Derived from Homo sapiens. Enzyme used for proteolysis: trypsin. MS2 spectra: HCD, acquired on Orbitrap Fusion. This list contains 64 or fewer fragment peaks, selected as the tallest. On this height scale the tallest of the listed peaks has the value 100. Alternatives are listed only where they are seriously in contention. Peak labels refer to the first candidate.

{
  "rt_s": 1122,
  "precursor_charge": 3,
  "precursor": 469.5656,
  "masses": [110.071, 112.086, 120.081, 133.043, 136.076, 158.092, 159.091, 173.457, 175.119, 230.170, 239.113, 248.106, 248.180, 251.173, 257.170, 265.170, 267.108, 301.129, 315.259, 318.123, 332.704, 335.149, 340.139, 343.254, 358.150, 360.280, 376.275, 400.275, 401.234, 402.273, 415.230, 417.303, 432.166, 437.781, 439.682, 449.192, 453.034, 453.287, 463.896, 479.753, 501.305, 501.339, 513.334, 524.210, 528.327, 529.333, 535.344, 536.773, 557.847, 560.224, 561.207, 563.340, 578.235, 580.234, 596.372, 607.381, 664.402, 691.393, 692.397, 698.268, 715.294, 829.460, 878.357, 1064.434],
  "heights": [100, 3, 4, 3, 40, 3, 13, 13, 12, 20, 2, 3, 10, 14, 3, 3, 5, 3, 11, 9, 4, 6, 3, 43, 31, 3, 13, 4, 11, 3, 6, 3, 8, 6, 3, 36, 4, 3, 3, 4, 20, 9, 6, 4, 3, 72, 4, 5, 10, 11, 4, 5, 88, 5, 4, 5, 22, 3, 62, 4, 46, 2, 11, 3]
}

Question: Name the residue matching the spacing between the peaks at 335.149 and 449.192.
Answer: Gap 114.043: asparagine (N), residue mass 114.043.

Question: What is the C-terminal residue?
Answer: Arginine [R].

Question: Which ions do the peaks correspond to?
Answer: immonium H 110.071; immonium R-NH3 112.086; immonium C(cam) 133.043; immonium Y 136.076; y1-NH3 158.092; immonium W 159.091; y1 175.119; whole tag 230.170; int(HE-CO) 239.113; int(HE) 267.108; int(YH) 301.129; a1 315.259; y2-NH3 318.123; y2 335.149; b1 343.254; y5(2+) 358.150; b4(2+) 415.230; y3-NH3 432.166; y6(2+) 439.682; y3 449.192; parent-NH3(3+) 463.896; b5(2+) 479.753; a2 501.339; y7-NH3(2+) 524.210; b2 529.333; b6(2+) 536.773; y4-H2O 560.224; y4-NH3 561.207; y4 578.235; a3 664.402; b3 692.397; y5-NH3 698.268; y5 715.294; b4 829.460; y6 878.357; y7 1064.434

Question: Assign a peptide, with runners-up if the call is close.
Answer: (tmt)-LWYHENC(cam)R, probability 99%

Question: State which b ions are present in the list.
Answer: b1, b2, b3, b4, b5 and b6.

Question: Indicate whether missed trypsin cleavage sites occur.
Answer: None were missed.

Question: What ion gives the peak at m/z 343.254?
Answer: mz=343.254; ion=b1; description=the first residue (L), charge 1+

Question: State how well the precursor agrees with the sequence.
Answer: Theoretical m/z = 469.5661, thus error = -1.0 ppm.